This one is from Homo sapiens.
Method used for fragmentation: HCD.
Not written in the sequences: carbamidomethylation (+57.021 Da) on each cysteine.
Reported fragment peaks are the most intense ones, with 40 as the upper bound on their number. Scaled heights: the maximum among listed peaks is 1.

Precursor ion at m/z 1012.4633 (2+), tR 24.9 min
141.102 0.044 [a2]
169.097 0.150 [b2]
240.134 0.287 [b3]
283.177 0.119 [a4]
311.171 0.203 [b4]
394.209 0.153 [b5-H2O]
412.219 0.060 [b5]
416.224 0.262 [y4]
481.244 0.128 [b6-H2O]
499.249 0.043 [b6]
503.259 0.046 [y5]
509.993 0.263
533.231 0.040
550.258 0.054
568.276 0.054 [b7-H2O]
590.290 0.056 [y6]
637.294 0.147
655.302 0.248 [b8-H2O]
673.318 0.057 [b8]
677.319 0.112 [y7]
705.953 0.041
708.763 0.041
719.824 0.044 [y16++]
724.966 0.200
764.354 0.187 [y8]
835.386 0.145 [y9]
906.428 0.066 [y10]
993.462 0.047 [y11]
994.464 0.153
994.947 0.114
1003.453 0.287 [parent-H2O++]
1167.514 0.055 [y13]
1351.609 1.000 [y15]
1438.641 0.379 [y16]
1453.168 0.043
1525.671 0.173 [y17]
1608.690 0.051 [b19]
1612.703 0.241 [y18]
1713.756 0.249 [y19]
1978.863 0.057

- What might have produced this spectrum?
  PAAATSSSPSSSSAASSSSPGSR - 0.99

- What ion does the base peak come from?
  Ion: y15. m/z: 1351.609. Corresponds to the last 15 residues (PSSSSAASSSSPGSR), charge 1+.